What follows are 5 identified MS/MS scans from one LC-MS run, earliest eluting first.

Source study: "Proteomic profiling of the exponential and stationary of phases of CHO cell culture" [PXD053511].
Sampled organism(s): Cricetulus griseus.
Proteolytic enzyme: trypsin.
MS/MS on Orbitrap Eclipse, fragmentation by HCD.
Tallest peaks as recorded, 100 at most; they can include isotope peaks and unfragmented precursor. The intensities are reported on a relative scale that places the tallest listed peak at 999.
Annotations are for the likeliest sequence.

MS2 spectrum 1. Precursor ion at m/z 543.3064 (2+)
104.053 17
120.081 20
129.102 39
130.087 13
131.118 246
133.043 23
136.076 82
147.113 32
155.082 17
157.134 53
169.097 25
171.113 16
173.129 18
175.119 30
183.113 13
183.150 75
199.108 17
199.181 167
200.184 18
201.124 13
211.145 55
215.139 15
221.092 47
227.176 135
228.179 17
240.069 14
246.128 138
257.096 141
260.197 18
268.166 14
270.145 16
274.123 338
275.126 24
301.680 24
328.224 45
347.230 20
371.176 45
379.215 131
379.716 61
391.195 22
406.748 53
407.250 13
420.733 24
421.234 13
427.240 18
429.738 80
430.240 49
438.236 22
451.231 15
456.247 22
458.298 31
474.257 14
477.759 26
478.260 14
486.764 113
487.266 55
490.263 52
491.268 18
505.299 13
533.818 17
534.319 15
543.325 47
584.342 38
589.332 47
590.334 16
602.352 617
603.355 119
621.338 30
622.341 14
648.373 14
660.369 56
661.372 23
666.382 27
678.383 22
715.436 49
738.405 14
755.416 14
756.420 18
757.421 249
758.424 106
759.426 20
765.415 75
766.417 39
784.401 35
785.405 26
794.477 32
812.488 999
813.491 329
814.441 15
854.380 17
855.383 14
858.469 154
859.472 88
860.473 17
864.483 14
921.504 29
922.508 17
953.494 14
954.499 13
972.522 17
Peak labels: y1-H2O 129.10, y1-NH3 130.09, Imm-C(cam) 133.04, y1 147.11, internal PG 155.08, internal SL-CO 173.13, internal SL-H2O 183.11, internal PL-CO 183.15, internal SL 201.12, internal PL 211.15, a2 246.13, y2 260.20, internal LPG 268.17, b2 274.12, b2 M+1 275.13, y6^2+ 301.68, y3 347.23, b3 371.18, y8^2+ 406.75, y8^2+ M+1 407.25, internal PGTSL 456.25, y9-H2O^2+ 477.76, y9-H2O^2+ M+1 478.26, y9^2+ 486.76, y9^2+ M+1 487.27, y5 505.30, y6-H2O 584.34, y6 602.35, y6 M+1 603.36, y7 715.44, y8-H2O 794.48, y8 812.49, y8 M+1 813.49, y9 972.52
Putative peptide: IC(cam)PLPGTSLK
Reliability: 99%
Probable second peptide in the scan: LITPAVVSER, 2+, precursor 542.82. Ions: y1 175.12, b2 227.18, b3 328.22, y3 391.20, y4 490.26, y5 589.33, y6 660.37, y7 757.42, y8 858.47

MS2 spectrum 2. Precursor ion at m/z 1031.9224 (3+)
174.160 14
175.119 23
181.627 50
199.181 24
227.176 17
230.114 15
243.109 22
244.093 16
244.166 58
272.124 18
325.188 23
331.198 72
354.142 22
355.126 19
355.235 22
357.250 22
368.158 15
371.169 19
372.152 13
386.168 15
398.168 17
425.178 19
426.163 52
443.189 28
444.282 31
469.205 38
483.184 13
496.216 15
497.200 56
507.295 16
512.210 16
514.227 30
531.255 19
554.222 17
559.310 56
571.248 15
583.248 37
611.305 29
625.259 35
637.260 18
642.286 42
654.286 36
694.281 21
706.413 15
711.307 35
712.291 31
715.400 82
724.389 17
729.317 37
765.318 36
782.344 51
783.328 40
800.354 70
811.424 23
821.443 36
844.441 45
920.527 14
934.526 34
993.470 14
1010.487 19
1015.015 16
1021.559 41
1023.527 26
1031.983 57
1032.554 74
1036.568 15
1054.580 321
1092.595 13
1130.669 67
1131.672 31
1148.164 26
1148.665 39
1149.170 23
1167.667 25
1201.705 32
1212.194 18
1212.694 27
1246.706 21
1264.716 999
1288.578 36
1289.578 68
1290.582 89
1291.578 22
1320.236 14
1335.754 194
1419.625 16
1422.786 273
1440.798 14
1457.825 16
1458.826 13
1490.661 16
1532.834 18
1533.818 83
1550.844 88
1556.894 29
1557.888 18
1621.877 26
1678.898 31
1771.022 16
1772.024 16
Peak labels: a2 199.18, b2 227.18, b3 355.24, y3 357.25, y8 920.53, y10 1130.67, y10 M+1 1131.67, y21^2+ 1148.16, y21^2+ M+1 1148.67, y21^2+ M+2 1149.17, y11 1201.71, y23^2+ 1212.19, y23^2+ M+1 1212.69, y13-NH3 1440.80, y13 1457.83, y13 M+1 1458.83, y14 1556.89, y14 M+1 1557.89, y16 1771.02, y16 M+1 1772.02
Putative peptide: IIQTSQGAPVQTVTIVQQAPLGQHQLPIK
Reliability: 90%
Probable second peptide in the scan: AAENGAQSAPLPLEGVDISPK, 2+, precursor 1032.54. Ions: y2 244.17, b3 272.12, y3 331.20, b4 386.17, b5 443.19, y4 444.28, b6 514.23, y5 559.31, b7 642.29, y7 715.40, b8 729.32, b9 800.35, y8 844.44, b11 1010.49, y10 1054.58, y11 1167.67, y12 1264.72, y13 1335.75, y14 1422.79, y15 1550.84, y16 1621.88, y17 1678.90

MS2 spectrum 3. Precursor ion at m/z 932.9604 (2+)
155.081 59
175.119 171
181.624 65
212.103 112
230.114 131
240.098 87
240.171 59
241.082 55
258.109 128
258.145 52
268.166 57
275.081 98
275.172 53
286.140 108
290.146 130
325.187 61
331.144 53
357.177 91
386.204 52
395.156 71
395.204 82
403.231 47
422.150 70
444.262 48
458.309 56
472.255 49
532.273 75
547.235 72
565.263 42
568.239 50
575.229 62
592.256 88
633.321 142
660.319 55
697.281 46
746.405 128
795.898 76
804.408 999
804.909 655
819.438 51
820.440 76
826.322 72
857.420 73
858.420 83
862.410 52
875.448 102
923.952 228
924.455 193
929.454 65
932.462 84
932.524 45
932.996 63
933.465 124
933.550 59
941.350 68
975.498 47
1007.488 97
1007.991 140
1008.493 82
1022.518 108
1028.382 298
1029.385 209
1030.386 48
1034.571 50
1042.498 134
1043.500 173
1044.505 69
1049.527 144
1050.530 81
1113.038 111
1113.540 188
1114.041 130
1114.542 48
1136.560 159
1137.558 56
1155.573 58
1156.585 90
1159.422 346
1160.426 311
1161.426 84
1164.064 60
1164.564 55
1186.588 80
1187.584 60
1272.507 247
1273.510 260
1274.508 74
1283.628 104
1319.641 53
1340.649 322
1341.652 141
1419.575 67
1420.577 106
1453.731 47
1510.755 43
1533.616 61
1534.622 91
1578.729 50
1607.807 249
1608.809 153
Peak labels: a2 230.11, b2-H2O 240.10, b2-NH3 241.08, b2 258.11, y2-NH3 258.15, internal PGL 268.17, y2 275.17, internal PGLG 325.19, y3-NH3 386.20, b4-NH3 395.16, y3 403.23, internal PGLGF 472.26, y4 532.27, b6-NH3 565.26, y5 633.32, y6 746.41, y14-NH3^2+ 795.90, y14^2+ 804.41, y14^2+ M+1 804.91, y7-NH3 858.42, y7 875.45, p-H2O^2+ 923.95, p-H2O^2+ M+1 924.46, y8 1022.52, y9 1136.56, y9 M+1 1137.56, y10 1283.63, y11 1340.65, y11 M+1 1341.65, y12 1453.73, y13 1510.76, y14 1607.81, y14 M+1 1608.81
Putative peptide: QEPGLGFNFELTEQQK
Reliability: 99%

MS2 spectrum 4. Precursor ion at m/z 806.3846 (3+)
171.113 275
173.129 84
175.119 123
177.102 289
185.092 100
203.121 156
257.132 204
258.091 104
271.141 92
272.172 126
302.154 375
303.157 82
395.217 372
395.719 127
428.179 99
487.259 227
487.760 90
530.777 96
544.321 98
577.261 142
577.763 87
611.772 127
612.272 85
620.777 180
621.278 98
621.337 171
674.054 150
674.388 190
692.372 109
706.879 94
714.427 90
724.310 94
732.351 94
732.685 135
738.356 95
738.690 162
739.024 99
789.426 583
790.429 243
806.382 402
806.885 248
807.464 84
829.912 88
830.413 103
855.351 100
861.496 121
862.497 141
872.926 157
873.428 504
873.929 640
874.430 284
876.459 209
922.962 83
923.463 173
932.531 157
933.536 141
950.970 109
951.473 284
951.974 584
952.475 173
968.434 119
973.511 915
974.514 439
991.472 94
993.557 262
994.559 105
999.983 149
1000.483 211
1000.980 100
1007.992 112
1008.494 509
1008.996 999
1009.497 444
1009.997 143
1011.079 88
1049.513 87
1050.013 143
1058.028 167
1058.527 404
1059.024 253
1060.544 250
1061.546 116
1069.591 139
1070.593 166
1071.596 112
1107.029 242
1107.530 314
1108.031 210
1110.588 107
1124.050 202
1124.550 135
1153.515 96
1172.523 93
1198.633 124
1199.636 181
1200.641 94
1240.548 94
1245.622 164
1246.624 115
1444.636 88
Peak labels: y1 175.12, a2 177.10, y2 272.17, b3 302.15, b3 M+1 303.16, y7^2+ 395.22, y7^2+ M+1 395.72, y9^2+ 487.26, y9^2+ M+1 487.76, y10^2+ 530.78, y5 621.34, y6 692.37, internal PC(cam)SLEH 724.31, y20^3+ 738.36, y20^3+ M+1 738.69, y20^3+ M+2 739.02, y7 789.43, y7 M+1 790.43, p^3+ 806.38, y8 876.46, y9 973.51, y9 M+1 974.51, y10 1060.54, y10 M+1 1061.55, y20^2+ 1107.03, y20^2+ M+1 1107.53, y20^2+ M+2 1108.03, b10 1172.52, y12 1245.62, y12 M+1 1246.62, b13 1444.64
Putative peptide: GFPC(cam)SLEHMLGQSPSPASYVPR
Reliability: 99%

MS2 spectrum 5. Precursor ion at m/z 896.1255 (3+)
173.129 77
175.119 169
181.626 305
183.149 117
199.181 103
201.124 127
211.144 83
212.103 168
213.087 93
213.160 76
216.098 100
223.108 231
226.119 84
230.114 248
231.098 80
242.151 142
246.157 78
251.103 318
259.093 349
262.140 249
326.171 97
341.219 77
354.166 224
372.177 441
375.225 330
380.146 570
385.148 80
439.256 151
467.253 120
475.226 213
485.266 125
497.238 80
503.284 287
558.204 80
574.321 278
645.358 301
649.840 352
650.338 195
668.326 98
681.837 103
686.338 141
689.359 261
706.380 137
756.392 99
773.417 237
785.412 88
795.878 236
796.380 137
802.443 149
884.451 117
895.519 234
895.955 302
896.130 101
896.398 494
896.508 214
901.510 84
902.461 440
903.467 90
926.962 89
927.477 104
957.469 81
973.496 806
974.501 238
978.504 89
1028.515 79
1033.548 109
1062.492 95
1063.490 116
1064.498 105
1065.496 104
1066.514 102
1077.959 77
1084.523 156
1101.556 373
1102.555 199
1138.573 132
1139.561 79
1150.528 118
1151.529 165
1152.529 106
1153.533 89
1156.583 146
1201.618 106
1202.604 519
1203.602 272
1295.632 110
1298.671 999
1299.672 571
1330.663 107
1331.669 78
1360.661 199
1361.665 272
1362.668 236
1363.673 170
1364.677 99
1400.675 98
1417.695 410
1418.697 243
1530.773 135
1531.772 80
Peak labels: internal SL-CO 173.13, internal SL 201.12, internal QT-H2O 212.10, internal SQ 216.10, internal QT 230.11, a2 231.10, internal LQ 242.15, b2 259.09, y2 262.14, internal LIN 341.22, b3-H2O 354.17, b3 372.18, y3 375.23, b4-H2O 467.25, b4 485.27, y4 503.28, y5 574.32, y6 645.36, b6-H2O 668.33, b6 686.34, y7-NH3 756.39, y7 773.42, y8-H2O 884.45, p^3+ 896.13, y8 902.46, y8 M+1 903.47, b8 927.48, y9 973.50, y9 M+1 974.50, y10-NH3 1084.52, y10 1101.56, y10 M+1 1102.56, b10-H2O 1138.57, b10-NH3 1139.56, b10 1156.58, y11 1202.60, y11 M+1 1203.60, y12 1330.66, y12 M+1 1331.67, y13-NH3 1400.68, y13 1417.70, y13 M+1 1418.70, y14 1530.77, y14 M+1 1531.77
Putative peptide: EELINSLQTQLSQTQAEQAAQLDK
Reliability: 99%